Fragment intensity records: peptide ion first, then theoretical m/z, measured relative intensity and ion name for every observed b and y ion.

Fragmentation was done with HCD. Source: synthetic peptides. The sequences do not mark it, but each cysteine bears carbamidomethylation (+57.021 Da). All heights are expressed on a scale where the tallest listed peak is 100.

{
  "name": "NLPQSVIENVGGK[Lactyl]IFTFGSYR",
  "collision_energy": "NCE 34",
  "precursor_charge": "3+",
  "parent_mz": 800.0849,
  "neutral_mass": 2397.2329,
  "MZ": [175.119, 213.111, 228.134, 325.187, 338.182, 425.214, 453.246, 482.236, 629.304, 639.346, 730.352, 752.430, 877.420, 973.505, 990.504, 1094.584, 1190.620, 1247.642, 1304.663, 1403.732, 1517.775, 1646.817],
  "I": [37, 2, 10, 5, 5, 4, 4, 27, 26, 6, 35, 5, 100, 3, 51, 8, 9, 12, 48, 5, 5, 4],
  "annotation": ["y1", "y3²⁺", "b2", "b3", "y2", "y3", "b4", "y4", "y5", "b6", "y6", "b7", "y7", "y17²⁺", "y8", "b10", "y9", "y10", "y11", "y12", "y13", "y14"]
}

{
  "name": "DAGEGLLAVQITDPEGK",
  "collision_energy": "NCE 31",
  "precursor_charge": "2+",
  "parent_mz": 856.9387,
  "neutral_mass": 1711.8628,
  "MZ": [147.113, 187.071, 204.134, 244.093, 373.135, 430.157, 430.230, 585.822, 646.304, 656.325, 727.362, 735.396, 759.388, 763.907, 887.447, 986.515, 1057.552, 1170.636, 1283.648, 1283.721, 1340.742, 1469.785, 1509.743],
  "I": [36, 39, 21, 29, 20, 12, 87, 19, 31, 23, 16, 8, 35, 3, 12, 14, 49, 100, 3, 3, 4, 1, 5],
  "annotation": ["y1", "b2", "y2", "b3", "b4", "b5", "y4", "y11²⁺", "y6", "b7", "b8", "y14²⁺", "y7", "y15²⁺", "y8", "y9", "y10", "y11", "b13", "y12", "y13", "y14", "b15"]
}

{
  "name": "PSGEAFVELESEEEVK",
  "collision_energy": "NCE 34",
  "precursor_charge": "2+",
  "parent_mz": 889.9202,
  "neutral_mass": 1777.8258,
  "MZ": [147.113, 185.092, 242.114, 246.181, 371.156, 442.193, 504.266, 589.262, 633.309, 688.330, 720.341, 817.373, 849.384, 962.468, 1091.510, 1190.579, 1337.647, 1408.684, 1594.748, 1681.780],
  "I": [49, 36, 28, 25, 100, 40, 27, 54, 12, 24, 56, 20, 36, 68, 97, 71, 45, 42, 15, 19],
  "annotation": ["y1", "b2", "b3", "y2", "b4", "b5", "y4", "b6", "y5", "b7", "y6", "b8", "y7", "y8", "y9", "y10", "y11", "y12", "y14", "y15"]
}

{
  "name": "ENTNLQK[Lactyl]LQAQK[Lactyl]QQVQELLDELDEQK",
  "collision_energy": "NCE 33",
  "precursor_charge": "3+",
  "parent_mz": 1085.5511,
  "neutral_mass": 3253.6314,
  "MZ": [147.113, 244.093, 275.171, 519.241, 761.368, 876.395, 900.442, 989.479, 1102.563, 1231.605, 1458.732],
  "I": [64, 42, 51, 76, 100, 96, 43, 90, 68, 76, 65],
  "annotation": ["y1", "b2", "y2", "y4", "y6", "y7", "b7", "y8", "y9", "y10", "y12"]
}

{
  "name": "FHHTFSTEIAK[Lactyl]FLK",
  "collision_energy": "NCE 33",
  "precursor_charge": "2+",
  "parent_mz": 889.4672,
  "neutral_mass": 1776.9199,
  "MZ": [147.113, 260.197, 285.135, 407.265, 422.194, 607.381, 678.419, 686.338, 747.404, 791.503, 815.933, 987.432, 1108.625, 1171.553, 1255.693, 1356.741, 1371.669, 1493.800],
  "I": [19, 24, 100, 24, 39, 13, 18, 8, 22, 10, 11, 9, 17, 29, 33, 43, 12, 33],
  "annotation": ["y1", "y2", "b2", "y3", "b3", "y4", "y5", "b11²⁺", "y12²⁺", "y6", "y13²⁺", "b8", "y9", "b10", "y10", "y11", "b11", "y12"]
}

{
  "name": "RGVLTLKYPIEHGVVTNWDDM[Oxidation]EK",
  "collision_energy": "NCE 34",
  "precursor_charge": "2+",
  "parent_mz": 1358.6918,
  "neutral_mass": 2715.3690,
  "MZ": [147.113, 276.155, 423.191, 538.218, 653.245, 839.324, 953.367, 1054.415, 1146.054, 1153.483, 1221.118],
  "I": [37, 43, 95, 100, 59, 44, 47, 77, 10, 60, 9],
  "annotation": ["y1", "y2", "y3", "y4", "y5", "y6", "y7", "y8", "y19²⁺", "y9", "b21²⁺"]
}

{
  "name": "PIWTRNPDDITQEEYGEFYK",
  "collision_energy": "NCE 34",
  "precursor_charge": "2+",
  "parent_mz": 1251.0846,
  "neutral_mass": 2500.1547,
  "MZ": [147.113, 211.144, 310.176, 457.245, 643.309, 654.372, 768.415, 783.881, 806.372, 935.415, 980.495, 1095.522, 1096.500, 1208.606, 1437.712, 1566.755],
  "I": [38, 16, 49, 41, 37, 19, 22, 23, 43, 21, 40, 100, 39, 24, 24, 27],
  "annotation": ["y1", "b2", "y2", "y3", "y5", "b5", "b6", "b13²⁺", "y6", "y7", "b8", "b9", "b18²⁺", "b10", "b12", "b13"]
}

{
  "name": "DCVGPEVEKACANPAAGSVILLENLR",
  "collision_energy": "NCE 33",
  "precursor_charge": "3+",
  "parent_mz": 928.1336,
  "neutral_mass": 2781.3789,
  "MZ": [175.119, 288.203, 485.308, 531.289, 644.373, 676.898, 757.457, 870.541, 1056.641, 1113.663, 1127.597, 1184.700, 1255.737, 1352.790, 1466.833, 1768.937],
  "I": [44, 10, 15, 14, 13, 16, 17, 21, 15, 50, 17, 37, 15, 100, 11, 18],
  "annotation": ["y1", "y2", "y8²⁺", "y4", "y5", "y13²⁺", "y6", "y7", "y9", "y10", "y21²⁺", "y11", "y12", "y13", "y14", "y17"]
}

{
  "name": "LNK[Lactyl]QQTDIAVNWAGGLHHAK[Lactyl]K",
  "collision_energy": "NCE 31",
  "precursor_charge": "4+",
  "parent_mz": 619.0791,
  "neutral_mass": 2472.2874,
  "MZ": [147.113, 228.134, 278.166, 278.658, 342.687, 347.229, 393.211, 403.238, 418.266, 428.250, 430.895, 431.748, 450.725, 460.259, 495.778, 507.267, 542.785, 555.325, 556.309, 588.817, 645.839, 649.341, 684.367, 692.384, 695.373, 730.891, 742.381, 785.415, 787.434, 805.468, 806.410, 834.921, 844.947, 862.489, 895.471, 900.442, 919.511, 990.548, 1013.526, 1023.529, 1028.522, 1084.563, 1176.627, 1290.670],
  "I": [49, 15, 1, 22, 21, 22, 12, 7, 31, 50, 6, 3, 16, 25, 72, 18, 1, 28, 100, 50, 91, 3, 27, 22, 58, 91, 1, 12, 22, 2, 11, 2, 8, 20, 10, 63, 78, 40, 5, 1, 1, 10, 19, 10],
  "annotation": ["y1", "b2", "y4²⁺", "b4²⁺", "b5²⁺", "y2", "b6²⁺", "y6²⁺", "y3", "b3", "y11³⁺", "y7²⁺", "b7²⁺", "y8²⁺", "y9²⁺", "b8²⁺", "b9²⁺", "y4", "b4", "y10²⁺", "y11²⁺", "b11²⁺", "b5", "y5", "y12²⁺", "y13²⁺", "b12²⁺", "b6", "y14²⁺", "y6", "b14²⁺", "b15²⁺", "y15²⁺", "y7", "y16²⁺", "b7", "y8", "y9", "b8", "y18²⁺", "b18²⁺", "b9", "y10", "y11"]
}